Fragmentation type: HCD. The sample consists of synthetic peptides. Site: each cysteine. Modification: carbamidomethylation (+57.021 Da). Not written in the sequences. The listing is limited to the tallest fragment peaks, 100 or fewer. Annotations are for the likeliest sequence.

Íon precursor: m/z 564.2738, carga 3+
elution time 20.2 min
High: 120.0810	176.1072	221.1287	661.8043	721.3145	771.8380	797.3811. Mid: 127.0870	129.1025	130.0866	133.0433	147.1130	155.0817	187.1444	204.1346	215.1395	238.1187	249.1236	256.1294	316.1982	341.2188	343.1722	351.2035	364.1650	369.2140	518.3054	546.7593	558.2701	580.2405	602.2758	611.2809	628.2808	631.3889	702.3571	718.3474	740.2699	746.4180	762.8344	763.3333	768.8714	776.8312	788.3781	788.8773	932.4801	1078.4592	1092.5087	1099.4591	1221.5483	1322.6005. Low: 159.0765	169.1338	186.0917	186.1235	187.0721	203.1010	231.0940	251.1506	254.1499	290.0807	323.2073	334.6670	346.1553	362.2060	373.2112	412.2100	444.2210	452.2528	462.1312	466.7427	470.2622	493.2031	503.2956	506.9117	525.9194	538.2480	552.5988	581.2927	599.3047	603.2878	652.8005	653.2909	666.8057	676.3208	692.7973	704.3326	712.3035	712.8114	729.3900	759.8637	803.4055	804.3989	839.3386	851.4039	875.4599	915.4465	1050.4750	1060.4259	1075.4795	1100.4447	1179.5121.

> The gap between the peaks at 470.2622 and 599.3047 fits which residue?
Observed difference: 129.0425. Matching residue: glutamate (E). Residue mass: 129.0426.

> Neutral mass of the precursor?
1689.800 Da. Working: subtract the proton mass 1.00728 from the m/z, then multiply by 3.

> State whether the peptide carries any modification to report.
No, none.

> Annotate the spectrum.
y1 +K (147.11); y3 +SQ (362.21); y4 +R (518.31); y5 +I (631.39); y5^2+ (316.20); y6 +D (746.42); y7 +E (875.46); y8 +G (932.48); y8^2+ (466.74); y9 +C (1092.51); y9^2+ (546.76); y10 +E (1221.55); y10^2+ (611.28); y11 +T (1322.60); y11^2+ (661.80); y12^2+ +I (718.35); y13^2+ +T (768.87); y14^2+ +G (797.38); b2 +PG (155.08); b3 +T (256.13); b4 +I (369.21); b5 +T (470.26); b6 +E (599.30); b10 (1060.43); y1-H2O (129.10); y1-NH3 (130.09); y6-NH3 (729.39); y8-NH3 (915.45); y9-NH3 (1075.48); y9-NH3^2+ (538.25); y10-H2O^2+ (602.28); y11-H2O^2+ (652.80); y11-NH3^2+ (653.29); y13-H2O^2+ (759.86); y14-H2O^2+ (788.38); b3-H2O (238.12); b4-H2O (351.20); b5-H2O (452.25); b6-H2O (581.29); a2 (127.09); a4 (341.22); p-H2O^3+ (558.27); int(GTIT) (373.21); int(CGED) (462.13); imm C(cam) (133.04); y14-H2O^2+ isotope (788.88)

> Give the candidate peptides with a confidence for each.
- PGTITECGEDIRSQK [99%]

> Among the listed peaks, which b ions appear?
b2, b3, b4, b5, b6 and b10.

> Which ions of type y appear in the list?
y1, y3, y4, y5, y6, y7, y8, y9, y10, y11, y12, y13 and y14.

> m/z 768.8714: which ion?
m/z 768.8714 corresponds to y13^2+, i.e. the last 13 residues (TITECGEDIRSQK), charge 2+.

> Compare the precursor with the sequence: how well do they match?
Theory gives m/z 564.2737; the error is then +0.2 ppm.